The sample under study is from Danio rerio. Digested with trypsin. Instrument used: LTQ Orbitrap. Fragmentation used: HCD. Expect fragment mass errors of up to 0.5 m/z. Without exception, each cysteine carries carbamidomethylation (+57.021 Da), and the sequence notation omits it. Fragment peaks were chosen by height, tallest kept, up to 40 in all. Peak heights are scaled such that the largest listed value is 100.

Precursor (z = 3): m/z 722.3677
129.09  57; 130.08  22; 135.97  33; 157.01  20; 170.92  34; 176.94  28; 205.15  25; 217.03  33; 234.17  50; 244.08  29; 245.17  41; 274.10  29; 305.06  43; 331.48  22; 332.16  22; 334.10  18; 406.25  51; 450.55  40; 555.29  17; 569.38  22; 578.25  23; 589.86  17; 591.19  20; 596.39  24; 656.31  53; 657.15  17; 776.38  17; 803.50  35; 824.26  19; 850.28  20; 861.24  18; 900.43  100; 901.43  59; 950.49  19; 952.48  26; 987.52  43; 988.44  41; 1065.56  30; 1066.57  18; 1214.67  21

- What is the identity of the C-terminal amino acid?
  Lysine, symbol K.

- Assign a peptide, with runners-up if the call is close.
  LGFGSFVDKNISPFSYTASK
Confidence: 0.99
Close rivals: none in contention

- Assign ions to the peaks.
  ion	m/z
y1-H2O	129.09
immonium Y	135.97
y2	234.17
y3	305.06
y4	406.25
y5	569.38
b11 2+	589.86
y6	656.31
y6 isotope	657.15
y7	803.50
y8	900.43
y8 isotope	901.43
y9	987.52
b10	1065.56
b10 isotope	1066.57
y11	1214.67

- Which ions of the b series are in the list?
  b10 and b11.

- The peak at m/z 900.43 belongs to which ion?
  Peak at m/z 900.43, assigned y8: the last 8 residues (PFSYTASK), charge 1+.

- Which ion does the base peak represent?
  At m/z 900.43 the ion is y8, which denotes the last 8 residues (PFSYTASK), charge 1+.

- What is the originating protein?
  Integrin beta (itgb5, Q1MSX8), residues 203 to 222.